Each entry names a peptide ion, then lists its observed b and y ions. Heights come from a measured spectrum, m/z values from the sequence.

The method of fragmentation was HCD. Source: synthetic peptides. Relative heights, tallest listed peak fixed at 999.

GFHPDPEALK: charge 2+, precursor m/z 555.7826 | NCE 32
- 964.45 (90) [b9],
- 906.47 (40) [y8],
- 851.37 (180) [b8],
- 780.33 (80) [b7],
- 769.41 (999) [y7],
- 672.36 (60) [y6],
- 557.33 (959) [y5],
- 554.24 (210) [b5],
- 460.28 (20) [y4],
- 453.74 (470) [y8++],
- 426.19 (20) [b8++],
- 390.67 (20) [b7++],
- 385.21 (50) [y7++],
- 342.16 (759) [b3],
- 331.23 (150) [y3],
- 260.20 (100) [y2],
- 205.10 (20) [b2],
- 147.11 (230) [y1]

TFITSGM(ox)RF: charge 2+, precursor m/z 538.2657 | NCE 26
- 974.48 (20) [y8],
- 827.41 (879) [y7],
- 714.32 (999) [y6],
- 613.28 (350) [y5],
- 550.29 (10) [b5],
- 526.24 (160) [y4],
- 487.74 (30) [y8++],
- 469.22 (20) [y3],
- 463.26 (70) [b4],
- 455.73 (30) [b8++],
- 414.21 (110) [y7++],
- 362.21 (160) [b3],
- 357.67 (10) [y6++],
- 249.12 (899) [b2],
- 166.09 (40) [y1]

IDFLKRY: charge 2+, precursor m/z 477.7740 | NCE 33
- 841.46 (999) [y6],
- 726.43 (789) [y5],
- 579.36 (509) [y4],
- 489.27 (10) [b4],
- 466.28 (460) [y3],
- 421.23 (559) [y6++],
- 387.24 (30) [b6++],
- 376.19 (160) [b3],
- 363.72 (509) [y5++],
- 338.18 (120) [y2],
- 290.18 (40) [y4++],
- 229.12 (290) [b2],
- 182.08 (100) [y1]

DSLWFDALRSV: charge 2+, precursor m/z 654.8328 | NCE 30
- 1106.60 (30) [y9],
- 1104.55 (30) [b9],
- 993.52 (490) [y8],
- 807.44 (999) [y7],
- 660.37 (440) [y6],
- 649.30 (20) [b5],
- 545.34 (230) [y5],
- 502.23 (120) [b4],
- 497.26 (30) [y8++],
- 474.30 (80) [y4],
- 361.22 (120) [y3],
- 316.15 (140) [b3],
- 205.12 (50) [y2],
- 203.07 (90) [b2],
- 118.09 (20) [y1]

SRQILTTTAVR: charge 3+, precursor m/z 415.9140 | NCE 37
- 761.45 (50) [y7],
- 699.41 (40) [b6],
- 648.37 (440) [y6],
- 598.37 (250) [b5],
- 547.32 (440) [y5],
- 485.28 (999) [b4],
- 446.27 (519) [y4],
- 372.20 (929) [b3],
- 350.21 (50) [b6++],
- 345.22 (410) [y3],
- 274.19 (180) [y2],
- 244.14 (360) [b2],
- 243.15 (50) [b4++],
- 186.60 (30) [b3++],
- 175.12 (909) [y1]

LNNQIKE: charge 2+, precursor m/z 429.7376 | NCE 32
- 745.38 (999) [y6],
- 631.34 (599) [y5],
- 470.24 (450) [b4],
- 389.24 (270) [y3],
- 342.18 (180) [b3],
- 276.16 (989) [y2],
- 228.13 (500) [b2],
- 148.06 (340) [y1]

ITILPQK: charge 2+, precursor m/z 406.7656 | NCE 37
- 699.44 (50) [y6],
- 598.39 (30) [y5],
- 485.31 (160) [y4],
- 372.22 (999) [y3],
- 328.22 (20) [b3],
- 275.17 (130) [y2],
- 215.14 (210) [b2],
- 147.11 (90) [y1]

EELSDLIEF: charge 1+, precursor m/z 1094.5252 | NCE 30
- 800.40 (110) [b7],
- 687.32 (789) [b6],
- 574.24 (999) [b5],
- 459.21 (100) [b4],
- 372.18 (569) [b3],
- 295.13 (70) [y2],
- 259.09 (669) [b2]

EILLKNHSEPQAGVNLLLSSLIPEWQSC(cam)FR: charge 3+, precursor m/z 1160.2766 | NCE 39
- 1622.80 (90) [y13],
- 1509.72 (170) [y12],
- 1422.68 (90) [y11],
- 1360.72 (30) [b12],
- 1335.65 (70) [y10],
- 1222.57 (200) [y9],
- 1161.63 (40) [b10],
- 1109.48 (999) [y8],
- 1064.57 (100) [b9],
- 1012.43 (30) [y7],
- 935.53 (30) [b8],
- 883.39 (210) [y6],
- 872.47 (110) [b16++],
- 848.50 (50) [b7],
- 815.93 (110) [b15++],
- 758.91 (70) [b14++],
- 709.38 (80) [b13++],
- 697.31 (40) [y5],
- 645.35 (40) [b11++],
- 581.32 (30) [b10++],
- 569.25 (60) [y4],
- 482.22 (30) [y3],
- 356.22 (160) [b3],
- 243.13 (260) [b2],
- 175.12 (160) [y1]

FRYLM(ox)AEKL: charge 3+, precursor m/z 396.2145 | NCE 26
- 927.44 (60) [b7],
- 798.40 (40) [b6],
- 727.36 (90) [b5],
- 607.31 (300) [y5],
- 580.32 (999) [b4],
- 520.28 (170) [y8++],
- 467.24 (549) [b3],
- 460.28 (659) [y4],
- 389.24 (120) [y3],
- 364.18 (90) [b5++],
- 304.18 (250) [b2],
- 290.67 (40) [b4++],
- 260.20 (400) [y2],
- 234.12 (40) [b3++],
- 230.64 (40) [y4++],
- 132.10 (160) [y1]